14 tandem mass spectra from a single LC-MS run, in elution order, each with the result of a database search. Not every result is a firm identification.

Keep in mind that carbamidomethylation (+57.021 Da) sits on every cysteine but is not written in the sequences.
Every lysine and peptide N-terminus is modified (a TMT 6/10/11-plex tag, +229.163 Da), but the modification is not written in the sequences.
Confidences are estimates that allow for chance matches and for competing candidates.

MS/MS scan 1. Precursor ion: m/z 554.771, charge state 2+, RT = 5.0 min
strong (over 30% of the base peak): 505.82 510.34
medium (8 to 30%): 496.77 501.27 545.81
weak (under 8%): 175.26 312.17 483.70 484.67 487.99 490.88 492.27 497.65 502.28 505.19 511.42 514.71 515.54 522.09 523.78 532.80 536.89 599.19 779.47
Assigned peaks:
ion	m/z
precursor-H3PO4^2	505.82
y4	510.34
b3-H3PO4	501.27
precursor-H2O^2	545.81
b3	599.19
y2	312.17
b3-H3PO4+i	502.28
y4+i	511.42
Best candidate: TST(+79.97)PTHR
Est. probability: 75%
Alternative assignments: TS(+79.97)TPTHR (10%); T(+79.97)STPTHR (10%)

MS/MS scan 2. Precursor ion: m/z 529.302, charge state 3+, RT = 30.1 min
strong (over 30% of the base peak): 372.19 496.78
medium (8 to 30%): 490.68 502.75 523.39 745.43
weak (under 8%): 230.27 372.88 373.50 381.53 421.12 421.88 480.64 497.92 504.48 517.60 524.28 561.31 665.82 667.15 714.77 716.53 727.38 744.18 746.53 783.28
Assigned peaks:
ion	m/z
precursor-H3PO4^3	496.78
b3-H3PO4^2	372.19
precursor-H2O^3	523.39
y5	745.43
y5+i	746.53
y3	561.31
Best candidate: SKS(+79.97)PSGQK
Est. probability: 80%
Alternative assignments: S(+79.97)KSPSGQK (10%)

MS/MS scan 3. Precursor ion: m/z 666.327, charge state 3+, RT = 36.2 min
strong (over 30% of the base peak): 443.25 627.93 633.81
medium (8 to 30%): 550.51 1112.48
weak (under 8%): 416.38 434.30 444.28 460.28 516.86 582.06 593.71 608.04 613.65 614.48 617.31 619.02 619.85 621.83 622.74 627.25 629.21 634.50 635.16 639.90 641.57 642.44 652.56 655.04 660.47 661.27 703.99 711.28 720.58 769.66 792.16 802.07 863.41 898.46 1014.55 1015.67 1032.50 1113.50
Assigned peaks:
ion	m/z
precursor-H3PO4^3	633.81
y7^2	443.25
y9^2	550.51
b7	1112.48
b7-H3PO4	1014.55
y5	642.44
y12-H3PO4^2	720.58
y7-H2O^2	434.30
precursor-H2O^3	660.47
b2	460.28
b5	898.46
b7+i	1113.50
y3	416.38
y10^2	608.04
b7-H3PO4+i	1015.67
Best candidate: TES(+79.97)RDVDSRPEIQR
Est. probability: 90%
Alternative assignments: T(+79.97)ESRDVDSRPEIQR (5%)
PTMs: phosphorylation on S3 | Chemical formula: C75[13C]4H135N25[15N]O32P | Intensity explained: 67%

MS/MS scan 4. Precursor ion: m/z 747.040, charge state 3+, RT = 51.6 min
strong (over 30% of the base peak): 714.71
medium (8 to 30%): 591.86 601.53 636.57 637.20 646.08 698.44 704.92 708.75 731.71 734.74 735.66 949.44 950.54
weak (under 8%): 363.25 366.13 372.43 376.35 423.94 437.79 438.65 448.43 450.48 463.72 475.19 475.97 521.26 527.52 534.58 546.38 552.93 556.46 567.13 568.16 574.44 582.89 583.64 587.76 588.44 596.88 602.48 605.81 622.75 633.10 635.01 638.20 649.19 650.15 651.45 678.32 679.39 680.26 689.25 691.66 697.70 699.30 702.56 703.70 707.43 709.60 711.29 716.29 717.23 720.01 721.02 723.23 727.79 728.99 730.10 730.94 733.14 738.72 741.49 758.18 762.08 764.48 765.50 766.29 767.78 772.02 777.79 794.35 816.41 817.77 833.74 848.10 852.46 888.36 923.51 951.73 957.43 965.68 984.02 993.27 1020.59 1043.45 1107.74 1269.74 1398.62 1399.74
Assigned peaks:
ion	m/z
precursor-H3PO4^3	714.71
b7-H2O^2 or b7-NH3^2	637.20
y8	949.44
b7^2	646.08
y13-H3PO4^2	734.74
b6-H2O^2	601.53
b7-H3PO4^2	596.88
y5	678.32
y9	1020.59
y7	852.46
y8^2	475.19
b3-H3PO4^2	372.43
b4-H3PO4^2	437.79
y1	376.35
y14-H3PO4^2	777.79
y10	1107.74
y5+i	679.39
Best candidate: KSS(+79.97)MCSAPSSSGSAK
Est. probability: 65%
Alternative assignments: KS(+79.97)SMCSAPSSSGSAK (30%)

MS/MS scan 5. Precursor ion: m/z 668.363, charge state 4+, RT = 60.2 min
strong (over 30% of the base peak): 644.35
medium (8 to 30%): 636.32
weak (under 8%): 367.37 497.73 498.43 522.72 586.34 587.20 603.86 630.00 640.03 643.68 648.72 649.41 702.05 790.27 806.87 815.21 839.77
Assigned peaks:
ion	m/z
precursor-H3PO4^4	644.35
y2^2	367.37
Best candidate: DKYEPAAVS(+79.97)EHGDKK
Est. probability: 70%
Alternative assignments: DKY(+79.97)EPAAVSEHGDKK (20%)

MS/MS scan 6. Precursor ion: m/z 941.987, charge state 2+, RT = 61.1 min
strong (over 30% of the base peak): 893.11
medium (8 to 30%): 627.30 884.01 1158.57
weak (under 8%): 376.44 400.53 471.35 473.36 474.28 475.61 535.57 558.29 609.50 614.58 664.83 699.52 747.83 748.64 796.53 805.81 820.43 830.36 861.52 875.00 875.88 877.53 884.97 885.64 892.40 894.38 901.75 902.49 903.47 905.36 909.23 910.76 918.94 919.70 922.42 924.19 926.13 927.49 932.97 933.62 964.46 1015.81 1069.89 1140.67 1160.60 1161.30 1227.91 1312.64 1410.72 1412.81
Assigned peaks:
ion	m/z
precursor-H3PO4^2	893.11
y9	1158.57
b5-H3PO4	627.30
precursor-H2O^2	932.97
b3	471.35
y6	919.70
Best candidate: AVASS(+79.97)PAANNSEVK
Est. probability: 98%
Alternative assignments: none in contention
PTMs: phosphorylation on S5 | Chemical formula: C71[13C]8H134N19[15N]2O29P | Intensity explained: 53% | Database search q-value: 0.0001

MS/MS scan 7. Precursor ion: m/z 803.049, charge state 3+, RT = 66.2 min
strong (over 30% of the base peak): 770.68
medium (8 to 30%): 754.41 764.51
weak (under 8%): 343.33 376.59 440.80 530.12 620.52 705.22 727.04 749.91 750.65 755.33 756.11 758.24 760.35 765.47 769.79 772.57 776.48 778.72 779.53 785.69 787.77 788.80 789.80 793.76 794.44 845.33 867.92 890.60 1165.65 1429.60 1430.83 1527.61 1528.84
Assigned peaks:
ion	m/z
precursor-H3PO4^3	770.68
b11^2	764.51
y6^2	440.80
y12^2	787.77
b4-H3PO4	620.52
y13^2	845.33
b11-H3PO4	1429.60
b11	1527.61
Best candidate: GYTS(+79.97)DSEVYTDHGRPGK
Est. probability: 60%
Alternative assignments: GYT(+79.97)SDSEVYTDHGRPGK (20%); GYTSDS(+79.97)EVYTDHGRPGK (5%); anything else (15%)

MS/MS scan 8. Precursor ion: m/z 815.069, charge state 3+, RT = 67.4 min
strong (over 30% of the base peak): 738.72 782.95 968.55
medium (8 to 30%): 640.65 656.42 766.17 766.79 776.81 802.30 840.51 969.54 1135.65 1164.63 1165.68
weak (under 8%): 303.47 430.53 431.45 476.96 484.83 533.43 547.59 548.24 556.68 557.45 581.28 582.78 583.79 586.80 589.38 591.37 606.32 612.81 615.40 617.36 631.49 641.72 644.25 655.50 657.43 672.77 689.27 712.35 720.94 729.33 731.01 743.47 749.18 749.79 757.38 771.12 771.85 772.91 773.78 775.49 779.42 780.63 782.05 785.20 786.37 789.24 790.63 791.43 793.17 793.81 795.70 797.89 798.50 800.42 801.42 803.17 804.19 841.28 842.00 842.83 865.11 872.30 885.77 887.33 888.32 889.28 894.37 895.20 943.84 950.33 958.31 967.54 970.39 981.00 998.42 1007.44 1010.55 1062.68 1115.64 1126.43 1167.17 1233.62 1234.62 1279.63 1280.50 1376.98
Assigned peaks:
ion	m/z
y13^2	738.72
b7	968.55
y11^2 or y12-H3PO4^2	640.65
y5	656.42
b9	1164.63
b9+i	1165.68
y14^2 or b14-H3PO4^2	802.30
b7+i	969.54
b6	840.51
y6	743.47
y7	800.42
y11-H3PO4^2	591.37
b10-H3PO4	1233.62
y11	1279.63
b4	655.50
y7+i	801.42
y11+i	1280.50
Best candidate: LSPQGQQPVS(+79.97)PQSGSPQQQR
Est. probability: 95%
Alternative assignments: none in contention
PTMs: phosphorylation on S10 | Chemical formula: C96[13C]4H165N31[15N]O37P | Intensity explained: 35%

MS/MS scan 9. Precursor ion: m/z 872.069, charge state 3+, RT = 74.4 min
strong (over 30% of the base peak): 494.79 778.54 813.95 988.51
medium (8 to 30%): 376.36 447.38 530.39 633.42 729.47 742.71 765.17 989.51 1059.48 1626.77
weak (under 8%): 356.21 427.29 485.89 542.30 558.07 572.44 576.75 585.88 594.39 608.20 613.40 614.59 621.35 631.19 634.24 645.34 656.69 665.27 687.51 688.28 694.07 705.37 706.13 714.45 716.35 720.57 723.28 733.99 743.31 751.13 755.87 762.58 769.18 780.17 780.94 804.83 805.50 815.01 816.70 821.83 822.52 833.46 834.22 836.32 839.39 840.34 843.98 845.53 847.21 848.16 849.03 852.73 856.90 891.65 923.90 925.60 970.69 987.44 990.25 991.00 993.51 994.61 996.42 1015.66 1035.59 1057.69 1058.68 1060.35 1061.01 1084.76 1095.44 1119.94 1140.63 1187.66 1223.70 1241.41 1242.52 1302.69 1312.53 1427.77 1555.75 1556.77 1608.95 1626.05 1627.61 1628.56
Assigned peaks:
ion	m/z
y7	988.51
b16^2	813.95
y7^2	494.79
b15^2	778.54
b16-H3PO4^2	765.17
y7+i	989.51
a4 or y8^2	530.39
y8	1059.48
b16	1626.77
b15-H3PO4^2	729.47
y2	447.38
b14^2 or y14-H2O^2	742.71
y1	376.36
y4	633.42
b15	1555.75
b16+i	1627.61
b13-H2O^2	705.37
b14-H3PO4^2	694.07
y8+i	1060.35
b11^2	621.35
y12^2	687.51
y10^2	594.39
y10	1187.66
b7	845.53
b6	716.35
b21-H3PO4^2	1035.59
b15+i	1556.77
y5	762.58
y4+i	634.24
y11	1302.69
Best candidate: AGEASAES(+79.97)TGAADGAAPEEGEAK
Est. probability: 70%
Alternative assignments: AGEASAEST(+79.97)GAADGAAPEEGEAK (25%)

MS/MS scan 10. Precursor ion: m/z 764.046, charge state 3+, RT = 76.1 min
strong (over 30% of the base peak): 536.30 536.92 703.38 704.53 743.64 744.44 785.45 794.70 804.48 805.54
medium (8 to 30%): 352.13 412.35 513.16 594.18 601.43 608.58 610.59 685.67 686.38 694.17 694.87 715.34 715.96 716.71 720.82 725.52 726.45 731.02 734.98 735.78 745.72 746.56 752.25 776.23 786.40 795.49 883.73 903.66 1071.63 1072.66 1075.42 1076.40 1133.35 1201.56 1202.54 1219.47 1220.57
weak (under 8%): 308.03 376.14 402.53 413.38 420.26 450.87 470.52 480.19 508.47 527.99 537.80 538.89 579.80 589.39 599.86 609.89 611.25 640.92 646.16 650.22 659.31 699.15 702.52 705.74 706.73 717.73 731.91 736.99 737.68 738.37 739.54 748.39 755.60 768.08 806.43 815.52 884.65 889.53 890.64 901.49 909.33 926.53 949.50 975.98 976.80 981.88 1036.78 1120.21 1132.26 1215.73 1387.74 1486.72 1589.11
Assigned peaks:
ion	m/z
y4	703.38
y5	804.48
b15^2	794.70
y8^2	536.30
y4+i	704.53
b14^2	743.64
b15-H2O^2	785.45
b9	1075.42
b14-H2O^2	734.98
b6	752.25
b11-H2O^2	601.43
b11	1219.47
b9+i	1076.40
b11+i	1220.57
y10^2	608.58
b11^2	610.59
y12^2 or y4-NH3	686.38
y8	1071.63
b13^2	694.17
y13-H3PO4^2	720.82
y6	903.66
b12-H3PO4^2	609.89
y9^2	579.80
y3-NH3	589.39
y10	1215.73
b14	1486.72
Best candidate: SSSSSSS(+79.97)GVGSPAVTPTEK
Est. probability: 45%
Alternative assignments: SSS(+79.97)SSSSGVGSPAVTPTEK (10%); SS(+79.97)SSSSSGVGSPAVTPTEK (10%); SSSS(+79.97)SSSGVGSPAVTPTEK (10%); anything else (25%)

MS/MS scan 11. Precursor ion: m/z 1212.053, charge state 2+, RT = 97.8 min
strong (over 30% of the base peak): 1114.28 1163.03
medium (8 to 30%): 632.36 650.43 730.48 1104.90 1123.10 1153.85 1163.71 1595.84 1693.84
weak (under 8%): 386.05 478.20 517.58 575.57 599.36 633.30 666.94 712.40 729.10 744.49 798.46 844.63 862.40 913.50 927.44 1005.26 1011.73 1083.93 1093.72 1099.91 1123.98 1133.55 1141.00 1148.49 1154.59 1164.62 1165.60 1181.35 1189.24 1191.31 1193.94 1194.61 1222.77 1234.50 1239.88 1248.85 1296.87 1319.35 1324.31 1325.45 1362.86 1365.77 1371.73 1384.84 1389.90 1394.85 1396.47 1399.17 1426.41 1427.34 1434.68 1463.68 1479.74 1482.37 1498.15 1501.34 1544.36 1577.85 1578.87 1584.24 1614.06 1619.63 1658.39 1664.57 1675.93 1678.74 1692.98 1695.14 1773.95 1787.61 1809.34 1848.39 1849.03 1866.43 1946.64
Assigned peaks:
ion	m/z
precursor-H3PO4^2	1163.03
b4-H3PO4	632.36
y13	1693.84
y13-H3PO4	1595.84
b4	730.48
b4-H3PO4+i	633.30
y13-H3PO4^2	798.46
y13-H2O	1675.93
y8	862.40
b9-H3PO4	1463.68
b5-H3PO4	729.10
b8	1394.85
b8-H3PO4	1296.87
Best candidate: S(+79.97)MSDPKPLS(+79.97)PTADESSR
Est. probability: 50%
Alternative assignments: SMS(+79.97)DPKPLS(+79.97)PTADESSR (35%)

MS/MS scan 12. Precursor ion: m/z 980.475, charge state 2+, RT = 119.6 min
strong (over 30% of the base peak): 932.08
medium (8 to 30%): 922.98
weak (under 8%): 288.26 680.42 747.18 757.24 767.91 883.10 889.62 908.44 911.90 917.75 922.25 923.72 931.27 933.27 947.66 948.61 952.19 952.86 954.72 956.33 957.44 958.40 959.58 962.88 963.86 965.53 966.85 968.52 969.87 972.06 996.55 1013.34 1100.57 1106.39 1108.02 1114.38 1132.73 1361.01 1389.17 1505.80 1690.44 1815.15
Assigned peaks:
ion	m/z
b13	1505.80
y2	288.26
Best candidate: EQLMNSSLGSGTAS(+79.97)LR
Est. probability: 50%
Alternative assignments: EQLMNS(+79.97)SLGSGTASLR (15%); EQLMNSSLGS(+79.97)GTASLR (15%); EQLMNSSLGSGT(+79.97)ASLR (5%); anything else (15%)

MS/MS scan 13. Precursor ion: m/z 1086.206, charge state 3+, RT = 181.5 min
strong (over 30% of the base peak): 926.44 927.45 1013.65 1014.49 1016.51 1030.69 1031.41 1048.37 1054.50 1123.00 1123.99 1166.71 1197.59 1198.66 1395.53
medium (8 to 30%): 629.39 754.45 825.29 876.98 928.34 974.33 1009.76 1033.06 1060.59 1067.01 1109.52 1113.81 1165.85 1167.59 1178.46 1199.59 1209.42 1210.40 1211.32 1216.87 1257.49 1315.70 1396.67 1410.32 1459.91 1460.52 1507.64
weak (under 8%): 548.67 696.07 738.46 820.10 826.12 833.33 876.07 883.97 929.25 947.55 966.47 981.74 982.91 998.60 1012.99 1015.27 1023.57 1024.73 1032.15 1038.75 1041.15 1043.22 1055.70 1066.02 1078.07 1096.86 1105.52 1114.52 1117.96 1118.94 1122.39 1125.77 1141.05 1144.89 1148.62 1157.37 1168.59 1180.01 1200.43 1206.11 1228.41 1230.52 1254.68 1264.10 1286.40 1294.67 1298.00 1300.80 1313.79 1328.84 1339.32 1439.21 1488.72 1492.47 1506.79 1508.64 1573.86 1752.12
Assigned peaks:
ion	m/z
b7	926.44
b10	1197.59
y18^2	1030.69
y9-H3PO4	1014.49
b7+i	927.45
b8	1013.65
b10+i	1198.66
y20^2	1123.00
y10	1209.42
y10+i	1210.40
b4	629.39
y20-H2O^2	1113.81
y21^2	1165.85
y13	1506.79
b15^2	876.07
b11	1294.67
y15^2	883.97
Best candidate: GTQLPTVSPSPPVM(+15.99)IPTVPHTEYIEGS(+79.97)P
Est. probability: 85%
Alternative assignments: GTQLPTVSPSPPVM(+15.99)IPTVPHT(+79.97)EYIEGSP (5%)
PTMs: oxidation on M14 and phosphorylation on S27 | Chemical formula: C140[13C]4H228N32[15N]O48PS | Intensity explained: 32% | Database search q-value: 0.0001

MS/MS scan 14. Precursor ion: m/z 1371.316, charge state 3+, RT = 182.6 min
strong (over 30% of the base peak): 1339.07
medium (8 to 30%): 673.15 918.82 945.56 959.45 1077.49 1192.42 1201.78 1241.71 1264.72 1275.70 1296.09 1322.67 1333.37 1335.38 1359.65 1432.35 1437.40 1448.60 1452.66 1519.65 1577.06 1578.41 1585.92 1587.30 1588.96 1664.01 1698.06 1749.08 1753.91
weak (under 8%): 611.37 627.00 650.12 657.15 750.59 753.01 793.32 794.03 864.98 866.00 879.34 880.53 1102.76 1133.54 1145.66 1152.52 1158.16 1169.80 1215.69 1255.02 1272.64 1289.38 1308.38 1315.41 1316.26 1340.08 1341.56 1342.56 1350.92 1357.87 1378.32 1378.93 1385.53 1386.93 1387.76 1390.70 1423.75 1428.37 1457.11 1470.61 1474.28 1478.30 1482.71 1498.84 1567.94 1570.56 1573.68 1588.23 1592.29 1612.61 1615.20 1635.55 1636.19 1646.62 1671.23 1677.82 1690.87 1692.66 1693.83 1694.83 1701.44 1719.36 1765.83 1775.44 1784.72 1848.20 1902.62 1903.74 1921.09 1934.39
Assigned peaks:
ion	m/z
precursor-H3PO4^3	1339.07
b6	959.45
y9	1077.49
b12	1585.92
b14	1753.91
y17^2	945.56
y33^2	1749.08
y11	1275.70
y29-H2O^2	1519.65
y30^2	1577.06
y31-H3PO4^2	1592.29
y7	879.34
b11	1498.84
Best candidate: QEESQQPLTDLSPAGVTVLGAFGDS(+79.97)PTPTPDHEEPR
Est. probability: 60%
Alternative assignments: QEESQQPLTDLSPAGVTVLGAFGDSPT(+79.97)PTPDHEEPR (25%); anything else (15%)

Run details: The sample material stems from Mus musculus. Conditions of this sample: material: striatum; treatment: L-DOPA; extract: phosphopeptide enrichment (Fe-NTA). The digestion used trypsin. Spectra from Orbitrap Fusion, fragmentation method CID. Fragment tolerance: 0.5 m/z.